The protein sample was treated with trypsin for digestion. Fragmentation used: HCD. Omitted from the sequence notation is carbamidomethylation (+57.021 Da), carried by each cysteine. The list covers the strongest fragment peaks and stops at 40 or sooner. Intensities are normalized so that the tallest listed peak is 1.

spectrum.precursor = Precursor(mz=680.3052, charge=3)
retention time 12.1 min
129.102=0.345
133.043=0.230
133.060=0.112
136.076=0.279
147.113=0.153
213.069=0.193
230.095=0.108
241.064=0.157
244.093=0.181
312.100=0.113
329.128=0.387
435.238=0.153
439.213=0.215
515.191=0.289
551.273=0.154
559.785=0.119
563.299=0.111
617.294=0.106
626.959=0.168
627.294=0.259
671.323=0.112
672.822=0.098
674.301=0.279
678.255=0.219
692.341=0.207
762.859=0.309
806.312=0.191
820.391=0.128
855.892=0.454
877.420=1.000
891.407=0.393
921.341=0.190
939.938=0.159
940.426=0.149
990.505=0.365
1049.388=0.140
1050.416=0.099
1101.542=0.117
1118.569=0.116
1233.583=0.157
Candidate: CPAGEYQDQLGQEQCKK
P(correct): 99%
Elemental formula: C83H131N25O31S2
Precursor error: +2.6 ppm
Backbone bonds with an ion: 14 of 16
Residues the ladder does not order: G4-E5, C15-K16
Peak assignments:
m/z 147.113: y1
m/z 435.238: y3
m/z 563.299: y4
m/z 692.341: y5
m/z 820.391: y6
m/z 877.420: y7
m/z 439.213: y7^2
m/z 990.505: y8
m/z 1118.569: y9
m/z 559.785: y9^2
m/z 1233.583: y10
m/z 617.294: y10^2
m/z 762.859: y12^2
m/z 855.892: y14^2
m/z 891.407: y15^2
m/z 939.938: y16^2
m/z 626.959: y16^3
m/z 329.128: b3
m/z 515.191: b5
m/z 678.255: b6
m/z 806.312: b7
m/z 921.341: b8
m/z 129.102: y1-H2O
m/z 1101.542: y9-NH3
m/z 551.273: y9-NH3^2
m/z 133.043: a1
m/z 230.095: a2
m/z 674.301: parent-H2O^3
m/z 244.093: internal QD
m/z 136.076: imm Y
m/z 627.294: y16^3 iso1